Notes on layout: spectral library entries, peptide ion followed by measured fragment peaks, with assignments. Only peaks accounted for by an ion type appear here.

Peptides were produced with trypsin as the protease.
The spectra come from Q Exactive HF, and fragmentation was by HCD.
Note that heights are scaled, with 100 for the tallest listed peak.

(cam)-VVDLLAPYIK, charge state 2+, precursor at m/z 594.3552
129.10	100	a1
130.09	4	y1-17
136.08	3	Y immonium
147.11	9	y1
157.13	3	internal-LA-28
169.10	3	internal-AP
185.13	3	internal-LA
228.17	84	a2
233.13	6	internal-PY-28
242.19	3	y2-18
256.17	11	b2
260.20	17	y2
261.12	20	internal-PY
328.19	3	internal-VDL
332.16	6	internal-APY
342.20	12	internal-DLL
371.19	26	b3
374.21	10	internal-PYI
413.24	7	internal-DLLA
423.26	6	y3
445.25	4	internal-LAPY
484.28	5	b4
520.31	74	y4
591.35	19	y5
597.36	3	b5
704.43	14	y6
817.52	9	y7
932.55	45	y8
1031.61	14	y9
Match probability: 90%